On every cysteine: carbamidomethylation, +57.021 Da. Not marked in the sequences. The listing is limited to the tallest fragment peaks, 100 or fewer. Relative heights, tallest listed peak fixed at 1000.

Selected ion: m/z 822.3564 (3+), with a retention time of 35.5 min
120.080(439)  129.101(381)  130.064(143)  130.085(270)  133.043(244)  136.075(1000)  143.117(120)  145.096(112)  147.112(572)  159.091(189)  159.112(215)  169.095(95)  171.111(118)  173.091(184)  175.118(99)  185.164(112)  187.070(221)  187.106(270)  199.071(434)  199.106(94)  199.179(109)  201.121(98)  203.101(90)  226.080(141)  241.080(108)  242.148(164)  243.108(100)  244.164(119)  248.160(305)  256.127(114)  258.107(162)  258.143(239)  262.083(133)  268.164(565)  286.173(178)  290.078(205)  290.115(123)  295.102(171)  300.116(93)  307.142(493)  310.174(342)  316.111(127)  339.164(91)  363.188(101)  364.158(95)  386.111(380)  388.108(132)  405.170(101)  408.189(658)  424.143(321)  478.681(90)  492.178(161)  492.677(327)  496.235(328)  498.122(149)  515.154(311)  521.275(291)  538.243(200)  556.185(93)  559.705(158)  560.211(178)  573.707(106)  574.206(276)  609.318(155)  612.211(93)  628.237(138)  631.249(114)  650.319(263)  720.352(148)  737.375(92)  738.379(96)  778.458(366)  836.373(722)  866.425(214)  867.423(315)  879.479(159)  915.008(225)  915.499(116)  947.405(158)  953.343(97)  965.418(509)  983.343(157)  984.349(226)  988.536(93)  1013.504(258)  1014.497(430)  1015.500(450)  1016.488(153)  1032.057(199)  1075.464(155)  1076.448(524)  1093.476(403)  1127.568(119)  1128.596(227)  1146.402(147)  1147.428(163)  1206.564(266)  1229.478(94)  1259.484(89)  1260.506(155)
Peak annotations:
147.11  y1 +K
307.14  y2 +C
408.19  y3 +T
521.28  y4 +I
650.32  y5 +E
836.37  y7 +GE
965.42  y8 +E
1093.48  y9 +Q
1206.56  y10 +I
187.11  b2 +VS
286.17  b3 +V
983.34  b8
1146.40  b9 +Y
1259.48  b10 +L
129.10  y1-H2O
130.09  y1-NH3
290.12  y2-NH3
947.41  y8-H2O
1075.46  y9-H2O
1076.45  y9-NH3
538.24  y9-H2O++
169.10  b2-H2O
268.16  b3-H2O
159.11  a2
316.11  internal-EGE
133.04  C(cam) immonium
136.08  Y immonium
Proposed peptide: VSVLCQENYLIQEGEEITCK with an iron(III) ion in place of three protons (+52.911 Da); the site is not settled
Confidence: highly likely
Protein: Complement factor H (CFH, P08603)
Location: 835-854

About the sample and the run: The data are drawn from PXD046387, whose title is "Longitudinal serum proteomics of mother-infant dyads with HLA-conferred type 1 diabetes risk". In terms of species, the sample is from Homo sapiens. Sample conditions: material: cord blood serum; clinical group: HLA-conferred type 1 diabetes risk; time: birth. Proteins were cut into peptides with trypsin. Instrument and fragmentation method: Q Exactive HF, HCD.